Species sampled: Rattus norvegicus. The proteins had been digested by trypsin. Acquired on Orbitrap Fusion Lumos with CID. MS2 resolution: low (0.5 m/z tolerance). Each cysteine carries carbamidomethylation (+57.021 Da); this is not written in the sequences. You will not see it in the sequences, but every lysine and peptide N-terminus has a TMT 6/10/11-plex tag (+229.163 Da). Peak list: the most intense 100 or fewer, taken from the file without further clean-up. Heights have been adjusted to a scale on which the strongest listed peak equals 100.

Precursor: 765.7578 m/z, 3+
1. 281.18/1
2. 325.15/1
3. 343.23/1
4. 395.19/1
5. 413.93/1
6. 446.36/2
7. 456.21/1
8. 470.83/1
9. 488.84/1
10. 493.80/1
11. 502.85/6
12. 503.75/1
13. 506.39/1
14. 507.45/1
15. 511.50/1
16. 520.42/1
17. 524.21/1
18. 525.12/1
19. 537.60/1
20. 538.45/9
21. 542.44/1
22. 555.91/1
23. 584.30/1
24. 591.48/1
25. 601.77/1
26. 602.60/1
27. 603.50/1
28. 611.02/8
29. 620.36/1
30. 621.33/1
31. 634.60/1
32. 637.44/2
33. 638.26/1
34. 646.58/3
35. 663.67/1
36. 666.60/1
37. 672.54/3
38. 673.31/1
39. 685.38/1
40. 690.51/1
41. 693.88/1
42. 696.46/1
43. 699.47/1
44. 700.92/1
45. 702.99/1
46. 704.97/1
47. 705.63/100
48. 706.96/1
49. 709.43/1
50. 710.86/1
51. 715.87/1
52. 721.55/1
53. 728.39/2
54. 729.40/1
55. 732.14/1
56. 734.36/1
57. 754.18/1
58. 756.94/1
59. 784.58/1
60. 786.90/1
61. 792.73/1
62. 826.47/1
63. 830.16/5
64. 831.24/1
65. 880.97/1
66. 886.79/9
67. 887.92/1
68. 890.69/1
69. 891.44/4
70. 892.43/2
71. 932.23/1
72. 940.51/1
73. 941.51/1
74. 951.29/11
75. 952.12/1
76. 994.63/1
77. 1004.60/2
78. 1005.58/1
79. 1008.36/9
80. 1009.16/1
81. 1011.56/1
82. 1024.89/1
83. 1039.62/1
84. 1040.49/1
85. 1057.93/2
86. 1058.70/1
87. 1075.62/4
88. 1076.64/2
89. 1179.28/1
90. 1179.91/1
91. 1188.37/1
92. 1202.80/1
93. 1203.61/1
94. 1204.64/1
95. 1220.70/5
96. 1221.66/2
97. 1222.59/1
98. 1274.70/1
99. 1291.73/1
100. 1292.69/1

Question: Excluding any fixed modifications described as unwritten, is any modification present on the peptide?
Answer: No, none to report.

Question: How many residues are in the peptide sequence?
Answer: Its length is 16 residues.

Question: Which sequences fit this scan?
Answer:
* LAQGEYIAPEKIENVY (high)

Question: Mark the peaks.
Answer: [(446.36, "b6^2+"), (502.85, "b7^2+"), (538.45, "b8^2+"), (611.02, "y8^2+"), (646.58, "y9^2+"), (705.63, "b15^3+"), (830.16, "b11^2+"), (886.79, "b12^2+"), (891.44, "b6"), (892.43, "b6 isotope"), (951.29, "b13^2+"), (1008.36, "b14^2+"), (1057.93, "b15^2+"), (1075.62, "b8"), (1076.64, "b8 isotope"), (1220.70, "y8"), (1221.66, "y8 isotope")]

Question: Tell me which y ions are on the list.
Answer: y8 and y9.

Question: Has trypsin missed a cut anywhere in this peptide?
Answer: Number missed: 1, directly after K11.

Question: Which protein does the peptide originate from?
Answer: Long-chain-fatty-acid--CoA ligase 5 (Acsl5, O88813), residues 547 to 562.

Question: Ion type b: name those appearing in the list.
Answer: b6, b7, b8, b11, b12, b13, b14 and b15.